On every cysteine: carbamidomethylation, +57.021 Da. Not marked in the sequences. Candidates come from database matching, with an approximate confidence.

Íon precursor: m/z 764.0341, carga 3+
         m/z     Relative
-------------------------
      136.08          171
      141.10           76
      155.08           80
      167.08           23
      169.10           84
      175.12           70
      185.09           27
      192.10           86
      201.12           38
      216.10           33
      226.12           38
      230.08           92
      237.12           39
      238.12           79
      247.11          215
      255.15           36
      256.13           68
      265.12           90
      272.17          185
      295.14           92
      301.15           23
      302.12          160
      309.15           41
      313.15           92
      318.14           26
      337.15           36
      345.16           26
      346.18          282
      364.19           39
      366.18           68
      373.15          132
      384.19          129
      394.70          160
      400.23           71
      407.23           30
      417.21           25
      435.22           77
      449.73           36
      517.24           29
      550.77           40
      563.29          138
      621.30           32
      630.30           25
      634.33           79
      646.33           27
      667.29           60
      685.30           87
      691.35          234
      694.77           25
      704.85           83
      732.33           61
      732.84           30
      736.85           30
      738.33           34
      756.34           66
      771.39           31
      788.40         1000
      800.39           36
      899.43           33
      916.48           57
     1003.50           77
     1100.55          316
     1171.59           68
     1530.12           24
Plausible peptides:
  YTVAPASQPGM[Oxidation]APSQPGAYQPR	near certain, 99%
Modified residues: oxidation on M11
Calculated monoisotopic mass: 2289.0848 Da
Precursor mass error: -1.9 ppm
Matched intensity: 87%
Protein: Protein TFG (TFG, Q92734)
Neutral mass: 2289.080 Da
Order not shown by the fragments: Y1-T2, P5-Q8, P9-M11
Matched peaks: y1 = 175.12 | y2 = 272.17 | y3 = 400.23 | y4 = 563.29 | y5 = 634.33 | y6 = 691.35 | y6(2+) = 346.18 | y7 = 788.40 | y7(2+) = 394.70 | y8 = 916.48 | y9 = 1003.50 | y10 = 1100.55 | y10(2+) = 550.77 | y11 = 1171.59 | y14(2+) = 736.85 | b2 = 265.12 | b3 = 364.19 | b4 = 435.22 | y2-17 = 255.15 | y3-17(2+) = 192.10 | y5-17(2+) = 309.15 | y7-17 = 771.39 | y8-17 = 899.43 | y14-64(2+) = 704.85 | b2-18 = 247.11 | b4-18 = 417.21 | b8-18 = 800.39 | a2 = 237.12 | a4 = 407.23 | internal AP-28 = 141.10 | internal PG = 155.08 | internal PS-18 = 167.08 | internal AP = 169.10 | internal PS = 185.09 | internal TV = 201.12 | internal SQ = 216.10 | internal QP = 226.12 | internal PAS-18 = 238.12 | internal PAS = 256.13 | internal SQP-18 = 295.14 | internal PGM[Oxidation] = 302.12 | internal SQP = 313.15 | internal PGM[Oxidation]A = 373.15 | internal PASQ = 384.19 | internal PGAYQ = 517.24 | imm(Y) = 136.08

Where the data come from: The sample originates from Homo sapiens. Which fragmentation method? HCD.